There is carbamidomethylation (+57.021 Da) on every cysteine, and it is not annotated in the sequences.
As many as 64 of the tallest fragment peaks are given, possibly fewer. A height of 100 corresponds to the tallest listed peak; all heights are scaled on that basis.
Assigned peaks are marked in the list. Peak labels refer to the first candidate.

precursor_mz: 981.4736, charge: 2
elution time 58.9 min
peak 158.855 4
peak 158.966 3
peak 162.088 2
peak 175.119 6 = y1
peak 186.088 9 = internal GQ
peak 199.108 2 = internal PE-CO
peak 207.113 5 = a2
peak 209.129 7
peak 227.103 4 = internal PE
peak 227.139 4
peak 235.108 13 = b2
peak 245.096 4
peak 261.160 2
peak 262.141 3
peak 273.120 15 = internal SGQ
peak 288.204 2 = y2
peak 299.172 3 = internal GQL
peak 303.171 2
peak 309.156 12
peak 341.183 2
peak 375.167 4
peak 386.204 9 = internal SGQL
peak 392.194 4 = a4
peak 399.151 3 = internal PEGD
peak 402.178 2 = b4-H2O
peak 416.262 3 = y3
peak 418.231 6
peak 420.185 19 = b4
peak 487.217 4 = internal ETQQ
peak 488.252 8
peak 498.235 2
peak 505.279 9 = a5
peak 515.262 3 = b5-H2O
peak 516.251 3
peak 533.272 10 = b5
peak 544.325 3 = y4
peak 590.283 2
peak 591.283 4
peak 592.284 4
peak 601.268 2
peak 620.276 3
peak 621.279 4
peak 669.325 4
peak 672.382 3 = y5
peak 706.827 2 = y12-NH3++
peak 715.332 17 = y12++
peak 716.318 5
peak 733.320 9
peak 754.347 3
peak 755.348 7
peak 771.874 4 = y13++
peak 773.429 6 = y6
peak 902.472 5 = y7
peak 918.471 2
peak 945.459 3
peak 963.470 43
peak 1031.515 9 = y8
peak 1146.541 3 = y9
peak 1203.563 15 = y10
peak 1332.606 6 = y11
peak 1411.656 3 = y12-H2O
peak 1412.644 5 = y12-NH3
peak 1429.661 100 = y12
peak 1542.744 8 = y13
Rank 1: FSGQLPEGDEETQQQIR, fairly confident
Elemental formula: C82H128N24O32
Mass error: +10.2 ppm
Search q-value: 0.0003
Residues the ladder does not order: F1-S2, G3-Q4

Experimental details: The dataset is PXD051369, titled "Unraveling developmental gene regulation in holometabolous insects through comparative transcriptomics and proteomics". The sample analysed here came from Bombyx mori. Sample conditions: material: whole animal; time: pupa, day 3 post-pupation; stage: pupa. Enzyme used for proteolysis: trypsin. MS/MS on Orbitrap Exploris 480, fragmentation by HCD.